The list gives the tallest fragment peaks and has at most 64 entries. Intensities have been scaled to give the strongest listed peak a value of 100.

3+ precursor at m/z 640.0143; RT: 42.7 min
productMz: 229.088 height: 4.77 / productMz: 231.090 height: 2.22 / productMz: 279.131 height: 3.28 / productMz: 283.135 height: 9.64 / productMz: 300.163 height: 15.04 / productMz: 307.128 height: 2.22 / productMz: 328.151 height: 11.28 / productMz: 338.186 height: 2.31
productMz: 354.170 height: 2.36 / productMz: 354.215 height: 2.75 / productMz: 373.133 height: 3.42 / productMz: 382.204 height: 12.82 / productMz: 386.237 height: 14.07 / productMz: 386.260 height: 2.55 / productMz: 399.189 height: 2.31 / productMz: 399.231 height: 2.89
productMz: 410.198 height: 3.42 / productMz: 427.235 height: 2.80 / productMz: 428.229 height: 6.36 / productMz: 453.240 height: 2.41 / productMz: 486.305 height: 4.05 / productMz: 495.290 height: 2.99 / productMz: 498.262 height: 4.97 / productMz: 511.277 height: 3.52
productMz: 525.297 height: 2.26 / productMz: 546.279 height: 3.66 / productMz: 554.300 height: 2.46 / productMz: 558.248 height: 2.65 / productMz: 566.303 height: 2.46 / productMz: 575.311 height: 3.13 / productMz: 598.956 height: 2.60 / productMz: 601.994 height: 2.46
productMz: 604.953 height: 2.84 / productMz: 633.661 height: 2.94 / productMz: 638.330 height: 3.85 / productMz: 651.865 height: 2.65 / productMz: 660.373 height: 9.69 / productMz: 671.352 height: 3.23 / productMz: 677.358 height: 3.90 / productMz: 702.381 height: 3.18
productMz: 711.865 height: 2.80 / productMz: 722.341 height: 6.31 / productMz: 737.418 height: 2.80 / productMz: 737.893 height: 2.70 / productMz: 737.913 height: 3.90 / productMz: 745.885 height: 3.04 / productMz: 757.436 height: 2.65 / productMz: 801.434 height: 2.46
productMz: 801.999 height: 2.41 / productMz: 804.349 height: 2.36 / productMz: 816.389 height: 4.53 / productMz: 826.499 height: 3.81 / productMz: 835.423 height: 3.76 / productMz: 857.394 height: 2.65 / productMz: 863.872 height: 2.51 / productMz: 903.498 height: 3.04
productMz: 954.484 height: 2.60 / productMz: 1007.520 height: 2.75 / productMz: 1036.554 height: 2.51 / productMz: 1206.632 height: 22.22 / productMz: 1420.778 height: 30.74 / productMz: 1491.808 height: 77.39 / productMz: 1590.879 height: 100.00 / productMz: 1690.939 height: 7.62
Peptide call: GGNVVATIGGEHEVIVPAAK
Probability: 90%
PTMs: none
Elemental formula: C84H140N24O27
Calculated mass: 1917.0320 Da
Mass error: -5.7 ppm
Intensity explained: 62%
Neutral mass: 1917.021 Da
Order taken from the database: G1-N3, G10-H12, E13-V16, P17-K20
Fragment ions: 386.237 (y4); 826.499 (y8); 575.311 (y11++); 1206.632 (y12); 660.373 (y13++); 1420.778 (y14); 1491.808 (y15); 1590.879 (y16); 229.088 (b3); 427.235 (b5); 498.262 (b6); 566.303 (y11-H2O++); 651.865 (y13-NH3++); 702.381 (y14-NH3++); 737.418 (y15-H2O++); 737.893 (y15-NH3++); 410.198 (b5-NH3); 399.231 (a5)

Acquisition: Proteins were proteolysed with trypsin.